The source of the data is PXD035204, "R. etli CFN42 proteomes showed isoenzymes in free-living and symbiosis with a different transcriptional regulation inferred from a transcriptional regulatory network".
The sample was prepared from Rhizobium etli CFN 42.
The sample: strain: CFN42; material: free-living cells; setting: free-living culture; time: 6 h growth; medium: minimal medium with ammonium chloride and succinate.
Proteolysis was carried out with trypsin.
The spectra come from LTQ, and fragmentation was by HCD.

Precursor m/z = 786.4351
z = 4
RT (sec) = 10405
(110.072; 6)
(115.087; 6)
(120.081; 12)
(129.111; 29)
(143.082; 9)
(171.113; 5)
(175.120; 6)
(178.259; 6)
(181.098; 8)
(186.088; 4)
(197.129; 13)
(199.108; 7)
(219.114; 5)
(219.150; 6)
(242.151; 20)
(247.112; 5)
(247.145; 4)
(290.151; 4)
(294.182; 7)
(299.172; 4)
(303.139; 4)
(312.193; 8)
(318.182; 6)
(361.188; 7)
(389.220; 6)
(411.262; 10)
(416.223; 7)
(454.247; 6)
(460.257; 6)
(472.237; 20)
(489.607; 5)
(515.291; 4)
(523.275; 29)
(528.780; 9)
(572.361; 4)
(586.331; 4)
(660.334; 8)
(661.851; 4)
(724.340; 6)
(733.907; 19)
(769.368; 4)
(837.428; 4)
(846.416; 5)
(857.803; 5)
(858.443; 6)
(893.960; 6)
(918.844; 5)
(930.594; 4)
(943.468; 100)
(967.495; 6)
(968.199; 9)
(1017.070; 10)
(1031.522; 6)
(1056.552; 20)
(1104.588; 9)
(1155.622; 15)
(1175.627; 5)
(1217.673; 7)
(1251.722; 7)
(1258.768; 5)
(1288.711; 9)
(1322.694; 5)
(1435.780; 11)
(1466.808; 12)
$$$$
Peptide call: AAVFALETLGHPVWALPTIVLPWHPGHGR
P(correct): 90%
Alternatives: none in contention
Elemental formula: C151H224N40O34 | Calculated monoisotopic mass: 3141.7029 Da | Precursor mass error: +2.7 ppm | Bond coverage: 13 of 28 | Protein match: pyridoxal kinase (pdxY, A0AAN1BJ39) | Observed mass: 3141.711 Da
Peak annotations: 110.072 imm H | 115.087 a2 | 120.081 imm F | 143.082 b2 | 171.113 int. AV | 175.120 y1 | 181.098 int. PT-H2O | 197.129 int. PV | 199.108 int. PT | 219.114 int. FA | 219.150 int. VF-CO | 242.151 b3 | 247.145 int. VF | 294.182 int. LPT-H2O | 312.193 int. LPT | 318.182 int. AVF | 389.220 b4 | 411.262 int. PTIV | 454.247 int. PVWA | 460.257 b5 | 472.237 y8²⁺ | 489.607 y13³⁺ | 523.275 y5 | 528.780 y9²⁺ | 660.334 y6 | 733.907 y13²⁺ | 846.416 y7 | 918.844 y25³⁺ | 943.468 y8 | 1017.070 y18²⁺ | 1056.552 y9 | 1155.622 y10 | 1288.711 b13-H2O | 1466.808 y13